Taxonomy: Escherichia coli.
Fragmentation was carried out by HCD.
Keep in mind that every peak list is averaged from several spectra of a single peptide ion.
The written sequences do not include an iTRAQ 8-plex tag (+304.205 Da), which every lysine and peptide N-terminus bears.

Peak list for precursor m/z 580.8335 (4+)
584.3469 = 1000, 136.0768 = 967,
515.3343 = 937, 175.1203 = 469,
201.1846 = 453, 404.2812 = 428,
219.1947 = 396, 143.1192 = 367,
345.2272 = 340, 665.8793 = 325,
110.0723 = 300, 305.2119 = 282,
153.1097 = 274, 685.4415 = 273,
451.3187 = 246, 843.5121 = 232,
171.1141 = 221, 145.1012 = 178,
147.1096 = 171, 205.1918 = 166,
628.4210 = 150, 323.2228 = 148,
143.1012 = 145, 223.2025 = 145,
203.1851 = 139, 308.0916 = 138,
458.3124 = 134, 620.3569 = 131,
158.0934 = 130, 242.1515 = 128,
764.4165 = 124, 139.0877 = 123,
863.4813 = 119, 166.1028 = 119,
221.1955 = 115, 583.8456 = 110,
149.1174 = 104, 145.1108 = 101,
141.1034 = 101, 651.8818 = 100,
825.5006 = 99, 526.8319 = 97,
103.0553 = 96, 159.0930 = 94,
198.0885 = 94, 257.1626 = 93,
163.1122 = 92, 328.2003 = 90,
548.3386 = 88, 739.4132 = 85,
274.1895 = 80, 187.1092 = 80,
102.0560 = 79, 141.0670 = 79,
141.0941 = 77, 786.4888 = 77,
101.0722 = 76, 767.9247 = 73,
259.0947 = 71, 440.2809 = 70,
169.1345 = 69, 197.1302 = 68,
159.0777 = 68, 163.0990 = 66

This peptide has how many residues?
A total of 16 residues.

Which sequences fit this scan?
VTDKDYFGTGLGIAVR
Probability: 99%

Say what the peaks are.
mz,ion
136.0768,imm Y
141.0670,int(GT-H2O)
143.1192,int(GL-CO)
158.0934,y1-NH3
159.0777,int(GT)
171.1141,int(GL)
175.1203,y1
242.1515,int(GIA)
257.1626,y2-NH3
274.1895,y2
305.2119,tag ion
328.2003,y3-NH3
345.2272,y3
404.2812,b1
458.3124,y4
515.3343,y5
526.8319,b4++
548.3386,int(DK)
584.3469,b5++
620.3569,b3
628.4210,y6
665.8793,b6++
685.4415,y7
739.4132,b7++
764.4165,int(TDKD)
767.9247,b8++
786.4888,y8
825.5006,y9-H2O
843.5121,y9